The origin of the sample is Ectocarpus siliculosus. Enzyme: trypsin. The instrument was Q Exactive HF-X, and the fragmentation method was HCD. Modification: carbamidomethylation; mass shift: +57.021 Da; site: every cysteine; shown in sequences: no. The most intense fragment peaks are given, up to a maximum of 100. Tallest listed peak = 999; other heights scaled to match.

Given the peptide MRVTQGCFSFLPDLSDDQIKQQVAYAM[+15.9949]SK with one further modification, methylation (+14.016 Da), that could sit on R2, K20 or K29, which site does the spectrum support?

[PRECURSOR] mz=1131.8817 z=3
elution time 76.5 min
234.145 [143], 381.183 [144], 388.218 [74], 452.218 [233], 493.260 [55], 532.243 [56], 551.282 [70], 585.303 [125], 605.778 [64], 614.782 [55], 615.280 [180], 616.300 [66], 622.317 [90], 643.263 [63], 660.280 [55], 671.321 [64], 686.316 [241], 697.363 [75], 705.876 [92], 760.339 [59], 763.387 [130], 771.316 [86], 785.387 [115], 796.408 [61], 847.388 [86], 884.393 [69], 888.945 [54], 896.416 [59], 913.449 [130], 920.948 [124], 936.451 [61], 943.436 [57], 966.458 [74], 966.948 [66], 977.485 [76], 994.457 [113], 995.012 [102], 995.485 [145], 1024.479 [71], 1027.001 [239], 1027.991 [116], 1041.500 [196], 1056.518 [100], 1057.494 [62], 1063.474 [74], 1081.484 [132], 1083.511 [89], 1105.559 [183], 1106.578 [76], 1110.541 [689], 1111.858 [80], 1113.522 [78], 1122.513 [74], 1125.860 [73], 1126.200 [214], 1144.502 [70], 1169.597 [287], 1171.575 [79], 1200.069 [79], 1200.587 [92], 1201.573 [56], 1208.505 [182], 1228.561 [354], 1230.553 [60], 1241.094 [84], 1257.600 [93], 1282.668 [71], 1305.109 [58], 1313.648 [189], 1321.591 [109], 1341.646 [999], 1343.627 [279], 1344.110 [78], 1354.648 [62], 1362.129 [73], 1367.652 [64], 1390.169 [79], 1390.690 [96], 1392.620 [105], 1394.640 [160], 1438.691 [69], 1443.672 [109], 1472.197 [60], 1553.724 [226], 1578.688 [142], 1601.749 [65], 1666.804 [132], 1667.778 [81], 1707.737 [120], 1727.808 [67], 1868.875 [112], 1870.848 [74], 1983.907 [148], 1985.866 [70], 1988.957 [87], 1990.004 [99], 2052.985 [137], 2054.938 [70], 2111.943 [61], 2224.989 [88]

R2 is the modified position, so the peptide reads MR[+14.0157]VTQGCFSFLPDLSDDQIKQQVAYAM[+15.9949]SK. Take y10 at 1169.597, b10 at 1228.561 and b11 at 1341.646: this evidence fits R2 and not K20. ion(s): y10 at 1169.597, b10 at 1228.561 and b11 at 1341.646 | fits: R2 | does not fit: K29.

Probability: 0.99
Interpreted peaks: 234.15: y2; 381.18: y3; 452.22: y4; 615.28: y5; 686.32: y6; 785.39: y7; 913.45: y8; 1041.50: y9; 1169.60: y10; 585.30: y10^2+; 1282.67: y11; 705.88: y12^2+; 763.39: y13^2+; 1727.81: y15; 920.95: y16^2+; 2052.99: y18; 1027.00: y18^2+; 1200.59: y21^2+; 847.39: b7; 994.46: b8; 1081.48: b9; 1228.56: b10; 614.78: b10^2+; 1341.65: b11; 671.32: b11^2+; 1438.69: b12; 1553.72: b13; 1666.80: b14; 1868.88: b16; 1983.91: b17; 2111.94: b18; 1241.09: b21^2+; 1305.11: b22^2+; 1354.65: b23^2+; 1390.17: b24^2+; 388.22: y4-64; 551.28: y5-64; 622.32: y6-64; 896.42: y8-17; 1024.48: y9-17; 697.36: y12-17^2+; 1063.47: b9-18; 532.24: b9-18^2+; 605.78: b10-18^2+; 966.46: a8; 1313.65: a11; 1110.54: p-64^3+; 1125.86: p-18^3+; 1126.20: p-17^3+
Likely interfering peptide: ISQEVEGEALGDEFAGYM[+15.9949]FR (2+), giving 760.34: y6; 943.44: b9; 1056.52: b10; 1208.51: y10; 1321.59: y11; 1392.62: y12; 1578.69: y14; 1707.74: y15